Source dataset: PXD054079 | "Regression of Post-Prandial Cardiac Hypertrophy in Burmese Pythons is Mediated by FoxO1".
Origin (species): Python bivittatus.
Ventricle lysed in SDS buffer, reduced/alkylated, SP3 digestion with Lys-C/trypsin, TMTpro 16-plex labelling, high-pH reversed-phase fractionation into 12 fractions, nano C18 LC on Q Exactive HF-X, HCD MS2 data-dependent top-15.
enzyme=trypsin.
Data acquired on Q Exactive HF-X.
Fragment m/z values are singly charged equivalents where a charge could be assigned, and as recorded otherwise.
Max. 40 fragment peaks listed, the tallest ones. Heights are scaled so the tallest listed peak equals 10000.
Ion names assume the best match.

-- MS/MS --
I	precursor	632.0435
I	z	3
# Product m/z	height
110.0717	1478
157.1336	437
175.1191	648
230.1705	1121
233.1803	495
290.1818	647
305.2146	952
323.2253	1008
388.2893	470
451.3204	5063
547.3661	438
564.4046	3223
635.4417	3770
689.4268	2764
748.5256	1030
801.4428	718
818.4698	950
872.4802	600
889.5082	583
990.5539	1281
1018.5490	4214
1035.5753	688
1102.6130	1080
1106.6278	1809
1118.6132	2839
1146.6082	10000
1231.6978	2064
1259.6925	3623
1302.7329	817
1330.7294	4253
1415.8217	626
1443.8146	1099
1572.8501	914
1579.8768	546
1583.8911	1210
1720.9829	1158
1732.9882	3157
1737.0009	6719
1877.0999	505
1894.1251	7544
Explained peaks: 451.3204: y1+ +K(tmtpro), 564.4046: y2+ +L, 635.4417: y3+ +A, 748.5256: y4+ +L, 689.4268: b3+ +(tmtpro)-RLD, 818.4698: b4+ +E, 889.5082: b5+ +A, 1018.5490: b6+ +E, 1146.6082: b7+ +Q, 1259.6925: b8+ +L, 1330.7294: b9+ +A, 1443.8146: b10+ +L, 1302.7329: y9-H2O+, 801.4428: b4-NH3+, 872.4802: b5-NH3+, 990.5539: a6+, 1118.6132: a7+, 1231.6978: a8+, 1415.8217: a10+, 1894.1251: precursor+, 305.2146: tag ion
Suggested sequence: (tmtpro)-RLDEAEQLALK(tmtpro) (confidence 45%) / (tmtpro)-RLDEAEQIALK(tmtpro) (confidence 45%)